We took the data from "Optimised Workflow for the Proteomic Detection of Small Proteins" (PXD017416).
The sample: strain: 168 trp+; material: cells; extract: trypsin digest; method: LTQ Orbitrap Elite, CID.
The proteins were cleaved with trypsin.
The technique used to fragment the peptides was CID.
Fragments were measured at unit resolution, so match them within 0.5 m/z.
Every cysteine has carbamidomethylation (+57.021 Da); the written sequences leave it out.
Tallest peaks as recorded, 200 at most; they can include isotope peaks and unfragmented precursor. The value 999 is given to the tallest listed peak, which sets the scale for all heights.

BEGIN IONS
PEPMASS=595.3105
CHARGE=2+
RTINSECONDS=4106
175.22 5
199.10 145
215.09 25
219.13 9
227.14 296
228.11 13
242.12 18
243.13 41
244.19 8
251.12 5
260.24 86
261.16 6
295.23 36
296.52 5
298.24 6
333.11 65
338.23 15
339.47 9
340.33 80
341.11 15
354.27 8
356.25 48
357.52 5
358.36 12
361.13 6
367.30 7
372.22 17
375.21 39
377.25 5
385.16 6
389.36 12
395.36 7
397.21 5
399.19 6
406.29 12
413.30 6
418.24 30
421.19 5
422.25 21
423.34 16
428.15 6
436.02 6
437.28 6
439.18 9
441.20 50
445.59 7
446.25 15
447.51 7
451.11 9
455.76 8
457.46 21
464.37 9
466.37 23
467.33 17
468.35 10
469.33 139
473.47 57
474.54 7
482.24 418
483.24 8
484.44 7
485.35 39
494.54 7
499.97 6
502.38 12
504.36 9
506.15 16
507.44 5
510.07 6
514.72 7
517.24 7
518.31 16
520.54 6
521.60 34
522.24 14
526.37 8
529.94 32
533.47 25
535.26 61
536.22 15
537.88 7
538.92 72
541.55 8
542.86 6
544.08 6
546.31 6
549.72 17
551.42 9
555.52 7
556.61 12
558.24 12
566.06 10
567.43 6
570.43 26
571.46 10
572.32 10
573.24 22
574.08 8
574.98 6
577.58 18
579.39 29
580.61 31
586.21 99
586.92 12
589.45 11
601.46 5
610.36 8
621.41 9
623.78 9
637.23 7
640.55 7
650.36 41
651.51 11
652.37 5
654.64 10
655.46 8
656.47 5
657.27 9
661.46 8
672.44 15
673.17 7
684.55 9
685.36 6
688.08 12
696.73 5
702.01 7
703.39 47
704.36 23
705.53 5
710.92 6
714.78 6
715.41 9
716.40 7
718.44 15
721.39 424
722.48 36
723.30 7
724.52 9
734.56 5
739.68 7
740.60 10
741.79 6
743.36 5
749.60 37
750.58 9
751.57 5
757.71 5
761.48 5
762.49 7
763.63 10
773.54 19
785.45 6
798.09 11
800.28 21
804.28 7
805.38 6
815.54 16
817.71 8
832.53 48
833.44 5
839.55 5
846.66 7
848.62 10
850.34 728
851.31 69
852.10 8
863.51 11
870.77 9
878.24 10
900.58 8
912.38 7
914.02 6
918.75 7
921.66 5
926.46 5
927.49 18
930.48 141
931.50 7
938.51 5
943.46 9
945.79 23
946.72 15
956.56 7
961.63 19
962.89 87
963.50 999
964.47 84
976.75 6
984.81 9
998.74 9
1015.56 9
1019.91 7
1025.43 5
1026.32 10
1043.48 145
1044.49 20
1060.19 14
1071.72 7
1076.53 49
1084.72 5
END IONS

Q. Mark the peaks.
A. 260.24: y2 +IK, 375.21: y3 +D, 535.26: y4 +C, 721.39: y6 +EG, 850.34: y7 +E, 963.50: y8 +I, 482.24: y8^2+, 1076.53: y9 +L, 538.92: y9^2+, 227.14: b2 +LL, 340.33: b3 +I, 469.33: b4 +E, 930.48: b8, 1043.48: b9 +I, 243.13: y2-NH3, 703.39: y6-H2O, 199.10: a2, 570.43: a5, 586.21: p-H2O^2+, 536.22: y4 isotope, 722.48: y6 isotope, 851.31: y7 isotope, 931.50: b8 isotope, 964.47: y8 isotope, 1044.49: b9 isotope

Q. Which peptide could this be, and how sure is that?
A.
1. LLIEEGCDIK	99%

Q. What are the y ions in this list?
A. y2, y3, y4, y6, y7, y8 and y9.

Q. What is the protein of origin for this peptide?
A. Succinate--CoA ligase [ADP-forming] subunit beta (sucC, P80886), residues 96 to 105.

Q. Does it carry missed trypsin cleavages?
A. No missed sites.

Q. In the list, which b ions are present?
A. b2, b3, b4, b8 and b9.